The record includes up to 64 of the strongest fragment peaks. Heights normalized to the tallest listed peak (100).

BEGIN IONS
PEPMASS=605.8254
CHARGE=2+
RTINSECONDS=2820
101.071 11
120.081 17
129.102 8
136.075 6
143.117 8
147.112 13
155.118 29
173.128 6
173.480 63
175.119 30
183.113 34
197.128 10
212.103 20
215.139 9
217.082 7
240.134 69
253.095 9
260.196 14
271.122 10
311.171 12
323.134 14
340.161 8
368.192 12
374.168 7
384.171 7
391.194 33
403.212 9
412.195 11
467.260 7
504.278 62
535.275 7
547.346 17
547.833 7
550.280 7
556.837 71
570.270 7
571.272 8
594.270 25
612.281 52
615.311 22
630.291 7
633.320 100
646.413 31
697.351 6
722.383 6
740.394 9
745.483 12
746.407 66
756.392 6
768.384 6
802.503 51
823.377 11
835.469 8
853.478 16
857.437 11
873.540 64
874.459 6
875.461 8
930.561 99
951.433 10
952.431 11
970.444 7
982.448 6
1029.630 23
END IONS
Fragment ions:
147.112,y(1) +K
260.196,y(2) +I
547.346,y(5) +SSI
646.413,y(6) +V
745.483,y(7) +V
802.503,y(8) +G
873.540,y(9) +A
930.561,y(10) +G
1029.630,y(11) +V
129.102,y(1)-H2O
183.113,b(2)-H3PO4
240.134,b(3)-H3PO4
311.171,b(4)-H3PO4
368.192,b(5)-H3PO4
467.260,b(6)-H3PO4
740.394,b(9)-H3PO4
853.478,b(10)-H3PO4
253.095,a(2)
556.837,p-H3PO4 2+
Likeliest peptide: T[Phospho]VGAGVVSSIIK (confidence 99%)
Modified residues: phosphorylation on T1
Theoretical neutral mass: 1209.6370 Da
Explained intensity: 42%
Protein: Elongation factor Tu (tuf, T0D867)
Precursor neutral mass: 1209.636 Da
Stretches of unproven order: S8-I10

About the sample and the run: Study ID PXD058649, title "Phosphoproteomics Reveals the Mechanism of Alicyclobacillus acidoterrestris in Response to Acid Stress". The biological source of the sample is Alicyclobacillus acidoterrestris. Sample details: material: cells; medium: AAM medium. Cleavage enzyme: trypsin. Instrument: Q Exactive HF; fragmentation: HCD.